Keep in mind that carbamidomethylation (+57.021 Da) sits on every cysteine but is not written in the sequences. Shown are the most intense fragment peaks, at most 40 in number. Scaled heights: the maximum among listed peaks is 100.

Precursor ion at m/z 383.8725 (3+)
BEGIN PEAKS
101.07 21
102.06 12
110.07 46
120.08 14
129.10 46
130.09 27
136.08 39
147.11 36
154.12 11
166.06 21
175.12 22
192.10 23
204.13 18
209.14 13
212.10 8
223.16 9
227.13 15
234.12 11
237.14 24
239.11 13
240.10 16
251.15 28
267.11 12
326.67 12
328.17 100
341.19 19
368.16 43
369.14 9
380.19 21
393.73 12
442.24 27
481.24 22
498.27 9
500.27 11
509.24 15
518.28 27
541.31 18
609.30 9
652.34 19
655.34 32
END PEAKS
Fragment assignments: a1 101.07, immonium H 110.07, y1-H2O 129.10, y1-NH3 130.09, y1 147.11, y2 204.13, a2 212.10, b2 240.10, y6-NH3^2 326.67, y3 341.19, b3 368.16, y4 442.24, b4 481.24, y5 541.31, b5 609.30, y6-NH3 652.34
Assignment: QE(-h2o)QIQVTHGK
Reliability: 80%
Also possible: none of these - 20%
Neutral mass: 1148.596 Da

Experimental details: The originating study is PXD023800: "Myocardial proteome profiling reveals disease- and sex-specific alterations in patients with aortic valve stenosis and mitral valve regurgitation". organism=Homo sapiens. Proteolysis was carried out with trypsin. Fragment ions were generated by HCD.